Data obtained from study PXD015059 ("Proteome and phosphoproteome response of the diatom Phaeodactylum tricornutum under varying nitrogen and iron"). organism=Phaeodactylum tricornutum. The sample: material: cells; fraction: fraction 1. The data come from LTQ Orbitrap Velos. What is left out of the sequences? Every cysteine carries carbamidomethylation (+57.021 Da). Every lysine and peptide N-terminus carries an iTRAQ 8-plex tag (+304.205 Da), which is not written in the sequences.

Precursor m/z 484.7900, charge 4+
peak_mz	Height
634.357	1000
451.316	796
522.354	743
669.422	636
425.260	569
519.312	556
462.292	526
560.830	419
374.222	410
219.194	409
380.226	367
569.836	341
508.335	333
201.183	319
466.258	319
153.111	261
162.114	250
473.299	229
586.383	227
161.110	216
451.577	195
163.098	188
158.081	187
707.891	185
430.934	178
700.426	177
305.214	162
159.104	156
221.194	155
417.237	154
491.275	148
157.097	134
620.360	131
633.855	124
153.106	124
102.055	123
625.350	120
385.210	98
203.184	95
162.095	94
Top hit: ADKNTEFAK
Certainty: 99%
Modifications: only the fixed ones; Molecular formula: C65[13C]21H142N21[15N]3O25; Calculated mass: 1935.1194 Da; Share of listed intensity explained: 49%; Measured neutral mass: 1935.131 Da; Stretches of unproven order: A1-D2
Assignments: 451.316: y1 | 522.354: y2 | 669.422: y3 | 491.275: b2 | 462.292: b3++ | 519.312: b4++ | 569.836: b5++ | 634.357: b6++ | 707.891: b7++ | 560.830: b5-H2O++ | 625.350: b6-H2O++ | 102.055: Imm-E | 305.214: tag ion